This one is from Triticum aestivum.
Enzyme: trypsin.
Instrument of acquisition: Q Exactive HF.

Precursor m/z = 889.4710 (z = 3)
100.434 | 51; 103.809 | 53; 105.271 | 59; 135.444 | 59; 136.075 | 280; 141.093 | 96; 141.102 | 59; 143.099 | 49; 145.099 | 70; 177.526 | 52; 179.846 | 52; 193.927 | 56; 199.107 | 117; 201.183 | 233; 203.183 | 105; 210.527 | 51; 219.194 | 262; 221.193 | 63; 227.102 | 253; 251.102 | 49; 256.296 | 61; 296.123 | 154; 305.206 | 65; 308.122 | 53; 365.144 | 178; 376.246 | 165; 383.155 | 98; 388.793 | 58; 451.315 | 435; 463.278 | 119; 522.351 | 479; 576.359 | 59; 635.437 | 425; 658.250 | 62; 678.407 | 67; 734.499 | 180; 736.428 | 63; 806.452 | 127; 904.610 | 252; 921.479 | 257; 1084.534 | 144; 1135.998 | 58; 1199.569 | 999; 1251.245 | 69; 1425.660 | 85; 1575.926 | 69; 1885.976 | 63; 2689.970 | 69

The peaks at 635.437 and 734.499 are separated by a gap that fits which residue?
The two peaks differ by 99.062; this matches valine (V), residue mass 99.068.

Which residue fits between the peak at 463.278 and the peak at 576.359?
Taking the difference yields 113.081, in agreement with leucine or isoleucine (L/I), residue mass 113.084.

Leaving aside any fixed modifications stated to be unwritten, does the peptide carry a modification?
Yes. To report: an iTRAQ 8-plex tag on the N-terminus and an iTRAQ 8-plex tag on K19.

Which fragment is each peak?
451.315  y1+
522.351  y2+
635.437  y3+
734.499  y4+
904.610  y6+
376.246  b1+
463.278  b2+
576.359  b3+
806.452  b5+
921.479  b6+
1084.534  b7+
1199.569  b8+
1425.660  b10+
199.107  internal-PE-CO
227.102  internal-PE
251.102  internal-SY
308.122  internal-SYG
136.075  imm(Y)

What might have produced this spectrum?
[iTRAQ8plex]-ASLTEDYDPESSYGLVLAK[iTRAQ8plex] 99%

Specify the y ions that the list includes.
y1, y2, y3, y4 and y6.